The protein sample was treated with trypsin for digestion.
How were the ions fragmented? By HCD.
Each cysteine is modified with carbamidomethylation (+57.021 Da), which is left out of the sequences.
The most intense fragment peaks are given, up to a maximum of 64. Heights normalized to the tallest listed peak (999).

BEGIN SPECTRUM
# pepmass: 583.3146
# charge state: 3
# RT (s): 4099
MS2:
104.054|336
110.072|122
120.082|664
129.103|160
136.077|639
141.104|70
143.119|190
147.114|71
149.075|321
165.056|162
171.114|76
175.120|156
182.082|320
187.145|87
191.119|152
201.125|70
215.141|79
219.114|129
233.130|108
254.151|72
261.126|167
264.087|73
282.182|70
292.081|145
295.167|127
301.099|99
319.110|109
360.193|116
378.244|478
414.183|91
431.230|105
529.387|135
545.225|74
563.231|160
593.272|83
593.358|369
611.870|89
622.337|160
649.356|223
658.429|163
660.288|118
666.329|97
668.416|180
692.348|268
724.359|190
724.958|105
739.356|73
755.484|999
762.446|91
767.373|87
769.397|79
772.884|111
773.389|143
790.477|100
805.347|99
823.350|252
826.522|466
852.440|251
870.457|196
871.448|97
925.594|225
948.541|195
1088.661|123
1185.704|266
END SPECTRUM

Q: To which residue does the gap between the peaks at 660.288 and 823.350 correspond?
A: Observed 163.062, residue mass 163.063, matched to tyrosine (Y).

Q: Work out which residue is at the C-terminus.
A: It is arginine (R).

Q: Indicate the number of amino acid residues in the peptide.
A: 15 residues in total.

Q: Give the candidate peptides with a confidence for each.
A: MCGTLPYVAPELLKR (probable)

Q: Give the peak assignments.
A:
755.484 → y6
136.077 → immonium Y
378.244 → y6++
826.522 → y7
593.358 → y10++
104.054 → immonium M
1185.704 → y10
823.350 → b7
925.594 → y8
143.119 → int(VA-CO)
261.126 → int(PY)
658.429 → y5
563.231 → b5
175.120 → y1
292.081 → b2
529.387 → y4
1088.661 → y9
660.288 → b6
360.193 → int(PYV)
319.110 → int(CGT)
233.130 → int(PY-CO)
431.230 → int(PYVA)
301.099 → int(CGT-H2O)
805.347 → b7-H2O
187.145 → int(TL-CO)
215.141 → int(TL)
171.114 → int(VA)
545.225 → b5-H2O
264.087 → a2